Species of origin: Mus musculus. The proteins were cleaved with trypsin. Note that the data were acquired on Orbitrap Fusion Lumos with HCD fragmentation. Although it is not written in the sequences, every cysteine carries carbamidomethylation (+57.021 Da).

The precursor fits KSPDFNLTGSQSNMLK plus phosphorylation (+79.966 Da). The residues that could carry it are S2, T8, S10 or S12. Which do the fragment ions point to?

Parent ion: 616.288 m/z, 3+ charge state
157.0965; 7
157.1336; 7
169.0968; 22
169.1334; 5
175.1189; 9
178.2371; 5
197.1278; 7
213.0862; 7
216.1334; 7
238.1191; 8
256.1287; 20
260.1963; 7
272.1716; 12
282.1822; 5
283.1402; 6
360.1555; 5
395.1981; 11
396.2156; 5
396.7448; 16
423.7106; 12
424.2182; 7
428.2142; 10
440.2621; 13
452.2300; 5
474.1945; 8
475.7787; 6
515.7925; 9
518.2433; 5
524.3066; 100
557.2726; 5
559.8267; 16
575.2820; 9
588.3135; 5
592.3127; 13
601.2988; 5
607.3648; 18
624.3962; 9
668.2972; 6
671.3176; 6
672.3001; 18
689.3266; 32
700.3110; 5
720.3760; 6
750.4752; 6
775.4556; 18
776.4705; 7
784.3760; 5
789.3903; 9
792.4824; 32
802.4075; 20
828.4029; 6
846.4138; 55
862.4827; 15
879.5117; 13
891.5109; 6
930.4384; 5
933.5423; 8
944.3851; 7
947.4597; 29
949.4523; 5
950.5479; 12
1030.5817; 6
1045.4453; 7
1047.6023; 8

The observation of b8²⁺ at 452.2300 and y8 at 944.3851 is consistent with S10 and inconsistent with T8. Placement on S10 fits y5 at 592.3127 and y6 at 720.3760; placement on S12 does not. Localization to S10 is in line with b4 at 428.2142, b6 at 689.3266 and b7 at 802.4075; localization to S2 is not. It sits on S10: KSPDFNLTGS(ph)QSNMLK.

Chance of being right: 98%
Assignments: b3²⁺ (157.0965); b2 (216.1334); y2 (260.1963); int(PDF) (360.1555); y7-H3PO4²⁺ (395.1981); y8-H3PO4²⁺ (423.7106); b4 (428.2142); b8²⁺ (452.2300); int(PDFN) (474.1945); b5-H2O (557.2726); b5 (575.2820); y5 (592.3127); b6-H2O (671.3176); b6-NH3 (672.3001); b6 (689.3266); y6 (720.3760); y7-H3PO4 (789.3903); b7 (802.4075); y8-H3PO4 (846.4138); y8 (944.3851); y9-H3PO4 (947.4597); y9 (1045.4453)